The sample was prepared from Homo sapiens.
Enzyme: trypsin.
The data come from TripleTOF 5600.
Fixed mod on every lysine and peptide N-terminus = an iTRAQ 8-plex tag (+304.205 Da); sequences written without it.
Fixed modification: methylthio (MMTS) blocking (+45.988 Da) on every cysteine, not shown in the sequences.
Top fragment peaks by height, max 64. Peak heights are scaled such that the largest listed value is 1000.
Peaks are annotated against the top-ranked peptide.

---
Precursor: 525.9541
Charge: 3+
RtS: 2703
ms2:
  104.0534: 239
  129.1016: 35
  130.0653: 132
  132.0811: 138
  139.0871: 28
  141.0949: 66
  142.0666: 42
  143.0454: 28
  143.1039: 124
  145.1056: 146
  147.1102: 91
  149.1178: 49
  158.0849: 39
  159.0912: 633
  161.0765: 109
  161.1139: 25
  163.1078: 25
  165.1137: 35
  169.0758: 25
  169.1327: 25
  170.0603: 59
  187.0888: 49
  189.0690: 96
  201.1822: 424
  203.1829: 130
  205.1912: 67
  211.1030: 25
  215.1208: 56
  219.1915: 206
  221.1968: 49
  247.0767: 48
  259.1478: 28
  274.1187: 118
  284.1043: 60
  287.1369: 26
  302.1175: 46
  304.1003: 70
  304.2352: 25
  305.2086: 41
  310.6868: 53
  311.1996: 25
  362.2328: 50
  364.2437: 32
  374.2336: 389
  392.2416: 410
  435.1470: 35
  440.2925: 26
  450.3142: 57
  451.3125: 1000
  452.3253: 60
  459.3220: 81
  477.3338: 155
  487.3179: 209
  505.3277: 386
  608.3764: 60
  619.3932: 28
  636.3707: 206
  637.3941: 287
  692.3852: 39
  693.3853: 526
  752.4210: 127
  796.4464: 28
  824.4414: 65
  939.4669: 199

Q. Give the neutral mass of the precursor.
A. By the relation M = (m/z − 1.00728) × 3, M is 1574.840 Da.

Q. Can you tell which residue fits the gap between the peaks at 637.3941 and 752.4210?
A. Peak-to-peak difference 115.0269; matches aspartate (D), residue mass 115.0269.

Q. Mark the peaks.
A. 451.31 is y1; 159.09 is imm. W; 693.39 is b4; 392.24 is b1; 505.33 is b2; 637.39 is y2; 104.05 is imm. M; 487.32 is b2-H2O; 636.37 is b3; 939.47 is b6; 477.33 is a2; 752.42 is y3; 189.07 is int. MG; 824.44 is b5; 608.38 is a3; 310.69 is y2-NH3^2; 305.21 is cleaved tag; 364.24 is a1

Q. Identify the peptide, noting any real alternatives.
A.
* SLMGMDWK [99%]

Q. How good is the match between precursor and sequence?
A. Since the calculated m/z is 525.9543, the error works out to -0.4 ppm.

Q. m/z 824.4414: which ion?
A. At m/z 824.4414 the ion is b5, which denotes the first 5 residues (SLMGM), charge 1+.

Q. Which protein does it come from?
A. Probable serine carboxypeptidase CPVL (CPVL, Q9H3G5), residues 399 to 406.

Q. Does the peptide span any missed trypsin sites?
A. There are none.